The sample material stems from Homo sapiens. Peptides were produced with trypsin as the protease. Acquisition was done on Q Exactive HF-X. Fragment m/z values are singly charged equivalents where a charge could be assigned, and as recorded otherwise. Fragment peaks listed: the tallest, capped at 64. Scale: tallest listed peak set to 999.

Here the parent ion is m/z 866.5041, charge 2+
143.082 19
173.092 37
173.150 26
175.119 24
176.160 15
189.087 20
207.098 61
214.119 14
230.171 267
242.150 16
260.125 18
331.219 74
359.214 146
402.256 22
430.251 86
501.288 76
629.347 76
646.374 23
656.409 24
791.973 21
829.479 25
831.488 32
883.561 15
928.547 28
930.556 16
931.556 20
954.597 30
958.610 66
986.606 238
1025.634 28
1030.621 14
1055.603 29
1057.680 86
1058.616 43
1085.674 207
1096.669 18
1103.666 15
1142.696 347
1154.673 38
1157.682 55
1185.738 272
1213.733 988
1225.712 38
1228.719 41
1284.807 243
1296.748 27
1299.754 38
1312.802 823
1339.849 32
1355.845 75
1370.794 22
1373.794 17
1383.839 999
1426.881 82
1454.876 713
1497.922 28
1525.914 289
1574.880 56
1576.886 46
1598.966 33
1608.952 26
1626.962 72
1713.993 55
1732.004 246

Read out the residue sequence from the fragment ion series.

A neutral mass of 1730.994 Da follows from the precursor at m/z 866.5041 with charge 2+.

Start at 19.018 (water plus a proton) and follow the y series from the C-terminus:
y2 207.098: +188.080 = a mass that would fit G + M, or S + T
y ion 1103.666: +896.568 = a gap (residues unknown)
y ion 1373.794: +270.128 = a mass that would fit N + R
Interval from the last y ion to the full peptide (MH+): 358.21 = E with the terminal +229.16

For the b series, read from the N-terminus and start from a proton (1.007):
b1 359.214: +358.207 = E with the terminal +229.16
b2 430.251: +71.037 = A
b3 501.288: +71.037 = A
b4 629.347: +128.059 = Q
b5 986.606: +357.259 = K(+229.16)
b6 1085.674: +99.068 = V
b7 1142.696: +57.022 = G
b8 1213.733: +71.037 = A
b9 1312.802: +99.069 = V
b10 1383.839: +71.037 = A
b11 1454.876: +71.037 = A
b12 1525.914: +71.038 = A
b13 1626.962: +101.048 = T
Delta mass, final b ion to full peptide (MH+ minus water): 87.03 = S

Matched to [+229.1629]-EAAQK[+229.1629]VGAVAAATS, 1730.993 Da calc.

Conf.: confident
Fragment annotation:
int. AA: 143.08
int. AT: 173.09
y(2)-18: 189.09
y(2): 207.10
int. AAA: 214.12
intact tag: 230.17
int. AVA: 242.15
y(3)-18: 260.13
a(1): 331.22
b(1): 359.21
a(2): 402.26
b(2): 430.25
b(3): 501.29
b(4): 629.35
a(5): 958.61
b(5): 986.61
a(6): 1057.68
b(6): 1085.67
y(10): 1103.67
b(7): 1142.70
a(8): 1185.74
b(8): 1213.73
a(9): 1284.81
b(9): 1312.80
a(10): 1355.85
y(13): 1373.79
b(10): 1383.84
a(11): 1426.88
b(11): 1454.88
a(12): 1497.92
b(12): 1525.91
a(13): 1598.97
b(13)-18: 1608.95
b(13): 1626.96
prec: 1732.00